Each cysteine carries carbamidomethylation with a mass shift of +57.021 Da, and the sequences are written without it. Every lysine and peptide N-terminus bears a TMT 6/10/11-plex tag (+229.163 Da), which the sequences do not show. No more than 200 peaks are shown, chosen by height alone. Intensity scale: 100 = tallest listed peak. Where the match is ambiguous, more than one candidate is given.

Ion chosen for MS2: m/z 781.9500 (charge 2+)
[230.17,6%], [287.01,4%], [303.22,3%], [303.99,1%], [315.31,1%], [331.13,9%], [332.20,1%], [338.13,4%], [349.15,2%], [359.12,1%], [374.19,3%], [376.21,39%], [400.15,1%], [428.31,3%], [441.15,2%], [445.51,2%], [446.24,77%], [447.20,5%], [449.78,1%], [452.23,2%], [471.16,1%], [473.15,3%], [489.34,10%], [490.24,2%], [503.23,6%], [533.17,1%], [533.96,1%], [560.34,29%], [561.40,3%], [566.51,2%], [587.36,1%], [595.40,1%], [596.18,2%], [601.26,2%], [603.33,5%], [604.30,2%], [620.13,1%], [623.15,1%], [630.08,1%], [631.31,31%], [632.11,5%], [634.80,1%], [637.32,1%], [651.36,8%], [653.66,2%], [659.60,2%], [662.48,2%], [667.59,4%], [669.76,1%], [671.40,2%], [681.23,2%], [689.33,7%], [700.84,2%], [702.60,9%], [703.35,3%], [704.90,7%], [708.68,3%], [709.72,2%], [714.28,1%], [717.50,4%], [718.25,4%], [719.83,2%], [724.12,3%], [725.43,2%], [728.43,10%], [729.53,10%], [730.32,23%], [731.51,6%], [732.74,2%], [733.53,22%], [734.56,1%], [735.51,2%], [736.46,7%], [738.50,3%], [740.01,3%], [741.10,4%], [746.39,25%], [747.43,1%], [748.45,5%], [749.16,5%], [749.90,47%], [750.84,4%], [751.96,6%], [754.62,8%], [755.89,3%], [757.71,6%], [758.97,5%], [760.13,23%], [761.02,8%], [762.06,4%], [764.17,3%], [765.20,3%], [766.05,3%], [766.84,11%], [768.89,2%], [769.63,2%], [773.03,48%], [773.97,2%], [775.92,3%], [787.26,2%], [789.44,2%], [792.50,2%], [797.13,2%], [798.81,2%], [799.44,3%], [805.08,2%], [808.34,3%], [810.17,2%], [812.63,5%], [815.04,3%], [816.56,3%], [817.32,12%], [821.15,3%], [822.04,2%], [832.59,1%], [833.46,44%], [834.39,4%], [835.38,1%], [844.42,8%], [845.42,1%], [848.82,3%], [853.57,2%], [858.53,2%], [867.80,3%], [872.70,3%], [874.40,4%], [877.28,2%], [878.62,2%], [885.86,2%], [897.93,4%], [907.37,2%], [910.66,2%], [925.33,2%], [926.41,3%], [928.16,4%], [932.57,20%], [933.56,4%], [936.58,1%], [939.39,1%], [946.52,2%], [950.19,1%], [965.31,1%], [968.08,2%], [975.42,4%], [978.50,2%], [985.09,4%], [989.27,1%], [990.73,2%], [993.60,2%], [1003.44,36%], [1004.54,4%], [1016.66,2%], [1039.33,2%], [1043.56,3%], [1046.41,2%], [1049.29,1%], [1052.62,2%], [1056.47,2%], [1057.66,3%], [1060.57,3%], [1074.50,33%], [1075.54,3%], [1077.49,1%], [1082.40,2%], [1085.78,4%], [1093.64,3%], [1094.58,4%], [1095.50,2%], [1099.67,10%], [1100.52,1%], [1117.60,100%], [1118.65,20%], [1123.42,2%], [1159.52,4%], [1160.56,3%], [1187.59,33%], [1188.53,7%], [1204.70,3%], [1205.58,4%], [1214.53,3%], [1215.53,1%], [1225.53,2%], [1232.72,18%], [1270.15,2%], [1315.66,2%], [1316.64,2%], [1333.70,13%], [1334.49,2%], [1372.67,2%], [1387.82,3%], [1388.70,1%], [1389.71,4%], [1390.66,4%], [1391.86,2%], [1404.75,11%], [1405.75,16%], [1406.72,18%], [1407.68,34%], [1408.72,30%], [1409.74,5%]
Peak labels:
376.21 y1
489.34 y2
560.34 y3
689.33 y4
746.39 y5
833.46 y6
932.57 y7
1060.57 y8
1117.60 y9
1232.72 y10
331.13 b1
446.24 b2
503.23 b3
631.31 b4
730.32 b5
817.32 b6
874.40 b7
1003.44 b8
1074.50 b9
1187.59 b10
671.40 y4-H2O
728.43 y5-H2O
1043.56 y8-NH3
1099.67 y9-H2O
799.44 b6-H2O
1056.47 b9-H2O
303.22 a1
603.33 a4
773.03 parent-H2O^2+
447.20 b2 13C
490.24 y2 13C
561.40 y3 13C
632.11 b4 13C
731.51 b5 13C
747.43 y5 13C
834.39 y6 13C
933.56 y7 13C
1004.54 b8 13C
1075.54 b9 13C
1100.52 y9-H2O 13C
1118.65 y9 13C
1188.53 b10 13C
Suggested sequence: TDGQVSGEAIK, probability 99%
Elemental formula: C61[13C]8H117N15[15N]2O23 | Bond coverage: 10 of 10 | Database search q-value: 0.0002 | Source protein: Versican core protein (VCAN, P13611) | Measured neutral mass: 1561.885 Da | Residues whose order the peaks leave open: none

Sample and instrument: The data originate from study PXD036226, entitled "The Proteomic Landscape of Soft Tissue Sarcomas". Origin (species): Homo sapiens. Experimental condition: material: formalin-fixed paraffin-embedded tumour tissue; clinical group: soft tissue sarcoma; mixed: 10 sarcoma patient samples plus pooled reference; fraction: high-pH fraction 05. Cleavage enzyme: trypsin. Setup: Orbitrap Fusion Lumos, CID. MS2 resolution: low (0.5 m/z tolerance).